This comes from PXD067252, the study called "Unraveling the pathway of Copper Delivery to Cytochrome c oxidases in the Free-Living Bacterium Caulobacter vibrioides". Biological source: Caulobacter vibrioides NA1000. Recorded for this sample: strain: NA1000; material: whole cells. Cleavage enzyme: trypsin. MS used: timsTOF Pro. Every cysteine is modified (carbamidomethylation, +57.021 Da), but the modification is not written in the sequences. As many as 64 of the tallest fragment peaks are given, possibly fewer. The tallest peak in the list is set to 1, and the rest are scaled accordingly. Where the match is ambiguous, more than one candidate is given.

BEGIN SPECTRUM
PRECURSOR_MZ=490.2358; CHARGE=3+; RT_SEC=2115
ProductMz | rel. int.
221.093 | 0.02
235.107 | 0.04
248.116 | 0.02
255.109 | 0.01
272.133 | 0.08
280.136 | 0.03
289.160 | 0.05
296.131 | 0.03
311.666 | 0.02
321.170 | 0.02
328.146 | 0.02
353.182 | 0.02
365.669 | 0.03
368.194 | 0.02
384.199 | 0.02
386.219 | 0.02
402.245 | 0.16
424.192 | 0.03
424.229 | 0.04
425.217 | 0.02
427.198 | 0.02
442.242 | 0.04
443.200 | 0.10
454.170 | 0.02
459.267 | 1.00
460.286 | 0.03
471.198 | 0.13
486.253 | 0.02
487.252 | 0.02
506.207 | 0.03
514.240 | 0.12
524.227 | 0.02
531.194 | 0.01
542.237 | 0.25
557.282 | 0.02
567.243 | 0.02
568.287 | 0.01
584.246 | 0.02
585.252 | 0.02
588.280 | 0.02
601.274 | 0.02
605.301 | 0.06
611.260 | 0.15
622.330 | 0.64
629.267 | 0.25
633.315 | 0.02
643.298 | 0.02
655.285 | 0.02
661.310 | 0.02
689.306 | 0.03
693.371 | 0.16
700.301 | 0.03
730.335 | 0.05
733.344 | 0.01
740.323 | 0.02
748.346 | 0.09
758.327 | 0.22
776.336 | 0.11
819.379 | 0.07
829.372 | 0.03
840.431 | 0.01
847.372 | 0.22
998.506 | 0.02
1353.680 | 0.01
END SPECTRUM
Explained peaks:
y2 +NR: 289.160
y3 +L: 402.245
y4 +G: 459.267
y5 +Y: 622.330
y5^2: 311.666
y6 +A: 693.371
y7 +F: 840.431
y9 +AS: 998.506
y10^2 +H: 568.287
y12 +FA: 1353.680
b4: 471.198
b5 +A: 542.237
b6 +S: 629.267
b7 +F: 776.336
b8 +A: 847.372
b8^2: 424.192
y2-NH3: 272.133
y4-NH3: 442.242
y5-NH3: 605.301
b5-H2O: 524.227
b6-H2O: 611.260
b7-H2O: 758.327
b8-H2O: 829.372
a2: 235.107
a4: 443.200
a5: 514.240
a6: 601.274
a7: 748.346
a8: 819.379
internal-YG: 221.093
Peptide: DFAHASFAYGLNR (0.99)
Molecular formula: C67H93N19O19
Mass error: -2.7 ppm
Explained intensity: 85%
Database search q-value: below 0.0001
Protein: Isocitrate dehydrogenase [NADP] (CCNA_02607, A0A0H3C9I5)
Species: Caulobacter vibrioides
Measured neutral mass: 1467.686 Da
Order not fixed by the main ion series: F2-A3, N12-R13